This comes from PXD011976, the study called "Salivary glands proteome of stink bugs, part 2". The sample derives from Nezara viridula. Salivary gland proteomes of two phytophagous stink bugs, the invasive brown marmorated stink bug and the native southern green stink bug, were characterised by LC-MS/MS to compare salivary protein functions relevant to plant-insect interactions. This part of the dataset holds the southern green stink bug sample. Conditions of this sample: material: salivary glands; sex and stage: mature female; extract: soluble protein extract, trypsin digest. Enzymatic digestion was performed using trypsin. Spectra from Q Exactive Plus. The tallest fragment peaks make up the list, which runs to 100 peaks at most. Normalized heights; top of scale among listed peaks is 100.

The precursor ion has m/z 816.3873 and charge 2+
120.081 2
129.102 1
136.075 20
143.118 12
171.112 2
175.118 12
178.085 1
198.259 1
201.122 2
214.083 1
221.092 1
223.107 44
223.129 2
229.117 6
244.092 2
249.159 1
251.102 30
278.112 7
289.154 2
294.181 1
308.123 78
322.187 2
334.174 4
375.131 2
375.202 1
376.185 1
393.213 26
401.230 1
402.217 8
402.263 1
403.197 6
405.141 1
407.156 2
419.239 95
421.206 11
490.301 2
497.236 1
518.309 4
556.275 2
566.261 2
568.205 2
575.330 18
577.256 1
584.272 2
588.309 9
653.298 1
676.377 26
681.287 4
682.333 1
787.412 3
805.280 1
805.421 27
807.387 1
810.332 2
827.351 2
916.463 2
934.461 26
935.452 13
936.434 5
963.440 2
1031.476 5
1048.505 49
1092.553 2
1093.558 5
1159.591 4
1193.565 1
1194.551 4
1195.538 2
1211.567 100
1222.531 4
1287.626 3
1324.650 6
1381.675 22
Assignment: SYGIYNEETGVPFR - confident
Modifications: none | Molecular formula: C74H106N18O24 | Theoretical neutral mass: 1630.7627 Da | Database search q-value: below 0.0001 | From protein: thioredoxin-dependent peroxiredoxin (NEZAVI_LOCUS12625, A0A9P0HLF2) | Species: Nezara viridula | Neutral mass: 1630.760 Da
Fragment matches: 120.081 = imm F | 136.075 = imm Y | 143.118 = int(GI-CO) | 171.112 = int(GI) | 175.118 = y1 | 221.092 = int(YG) | 223.107 = a2 | 244.092 = int(NE) | 251.102 = b2 | 278.112 = int(YN) | 308.123 = b3 | 322.187 = y2 | 334.174 = int(YGI) | 393.213 = a4 | 401.230 = y3-H2O | 402.217 = y3-NH3 | 403.197 = b4-H2O | 407.156 = int(YNE) | 419.239 = y3 | 421.206 = b4 | 497.236 = int(YGIY) | 518.309 = y4 | 556.275 = a5 | 566.261 = b5-H2O | 575.330 = y5 | 584.272 = b5 | 676.377 = y6 | 681.287 = b6-NH3 | 682.333 = y12-H2O²⁺ | 787.412 = y7-H2O | 805.421 = y7 | 807.387 = prec-H2O²⁺ | 810.332 = b7-NH3 | 827.351 = b7 | 934.461 = y8 | 1031.476 = y9-NH3 | 1048.505 = y9 | 1193.565 = y10-H2O | 1211.567 = y10 | 1324.650 = y11 | 1381.675 = y12